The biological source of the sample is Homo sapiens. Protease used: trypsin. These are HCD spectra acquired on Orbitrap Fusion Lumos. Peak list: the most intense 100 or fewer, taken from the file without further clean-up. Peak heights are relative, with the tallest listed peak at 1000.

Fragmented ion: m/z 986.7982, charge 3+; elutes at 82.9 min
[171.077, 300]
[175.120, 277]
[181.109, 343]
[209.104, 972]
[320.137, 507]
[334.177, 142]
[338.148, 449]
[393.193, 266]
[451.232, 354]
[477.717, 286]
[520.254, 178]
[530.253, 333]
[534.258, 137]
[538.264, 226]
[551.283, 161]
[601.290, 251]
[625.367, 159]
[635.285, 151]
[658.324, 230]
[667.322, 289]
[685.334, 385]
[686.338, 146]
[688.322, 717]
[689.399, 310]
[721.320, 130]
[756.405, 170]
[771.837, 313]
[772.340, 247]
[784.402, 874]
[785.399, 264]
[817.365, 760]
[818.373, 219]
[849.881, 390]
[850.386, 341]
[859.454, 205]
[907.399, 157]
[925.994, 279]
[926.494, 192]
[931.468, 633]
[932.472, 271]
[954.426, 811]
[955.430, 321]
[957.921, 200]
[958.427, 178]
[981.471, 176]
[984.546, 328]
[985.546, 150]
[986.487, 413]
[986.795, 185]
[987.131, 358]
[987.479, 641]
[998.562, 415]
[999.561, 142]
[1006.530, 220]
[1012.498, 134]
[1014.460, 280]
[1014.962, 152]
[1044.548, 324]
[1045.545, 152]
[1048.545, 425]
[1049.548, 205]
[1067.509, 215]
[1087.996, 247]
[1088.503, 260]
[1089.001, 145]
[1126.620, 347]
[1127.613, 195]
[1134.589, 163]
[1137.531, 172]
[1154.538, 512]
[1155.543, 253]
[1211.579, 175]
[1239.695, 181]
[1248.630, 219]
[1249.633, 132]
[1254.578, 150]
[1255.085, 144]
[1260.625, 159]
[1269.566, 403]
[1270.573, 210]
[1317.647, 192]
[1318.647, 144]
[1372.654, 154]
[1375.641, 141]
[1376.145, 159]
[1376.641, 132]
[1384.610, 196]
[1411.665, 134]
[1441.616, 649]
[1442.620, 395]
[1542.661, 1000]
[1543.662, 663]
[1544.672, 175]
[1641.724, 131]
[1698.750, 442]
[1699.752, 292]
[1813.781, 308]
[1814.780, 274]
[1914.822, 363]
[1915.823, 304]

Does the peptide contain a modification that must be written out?
Yes, the peptide is modified: deamidation on N16.

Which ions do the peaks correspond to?
y1 (175.120), a2 (181.109), b2 (209.104), b3-H2O (320.137), internal SFV (334.177), b3 (338.148), y3 (393.193), b4 (451.232), y8²⁺ (477.717), b5-H2O (520.254), y4 (530.253), y9²⁺ (534.258), b5 (538.264), y5 (601.290), y11²⁺ (635.285), b6-H2O (667.322), b6 (685.334), b6 M+1 (686.338), y6 (688.322), y13²⁺ (721.320), a7 (756.405), y14²⁺ (771.837), y14²⁺ M+1 (772.340), b7 (784.402), b7 M+1 (785.399), y7 (817.365), y7 M+1 (818.373), y16²⁺ (849.881), y16²⁺ M+1 (850.386), y17²⁺ (907.399), b8 (931.468), b8 M+1 (932.472), y8 (954.426), y8 M+1 (955.430), y18²⁺ (957.921), y18²⁺ M+1 (958.427), parent³⁺ (986.795), parent³⁺ M+1 (987.131), y19²⁺ (1014.460), y19²⁺ M+1 (1014.962), b9 (1044.548), b9 M+1 (1045.545), y9 (1067.509), y20²⁺ (1087.996), y20²⁺ M+1 (1088.503), y20²⁺ M+2 (1089.001), y21²⁺ (1137.531), y10 (1154.538), y10 M+1 (1155.543), y23²⁺ (1254.578), y23²⁺ M+1 (1255.085), b11 (1260.625), y11 (1269.566), y11 M+1 (1270.573), b12 (1317.647), b12 M+1 (1318.647), y25²⁺ (1375.641), y25²⁺ M+1 (1376.145), y25²⁺ M+2 (1376.641), y12 (1384.610), y13 (1441.616), y13 M+1 (1442.620), y14 (1542.661), y14 M+1 (1543.662), y14 M+2 (1544.672), y15 (1641.724), y16 (1698.750), y16 M+1 (1699.752), y17 (1813.781), y17 M+1 (1814.780), y18 (1914.822), y18 M+1 (1915.823)

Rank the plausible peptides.
HAELSFVFLTDGVTGN(deam)DSLHESAHSMR (almost certain, 99%)

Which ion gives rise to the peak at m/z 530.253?
The m/z 530.253 peak is y4, meaning the last 4 residues (HSMR), charge 1+.

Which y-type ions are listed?
y1, y3, y4, y5, y6, y7, y8, y9, y10, y11, y12, y13, y14, y15, y16, y17, y18, y19, y20, y21, y23 and y25.

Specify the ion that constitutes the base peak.
The ion observed at m/z 1542.661 is y14. It represents the last 14 residues (TGNDSLHESAHSMR), charge 1+.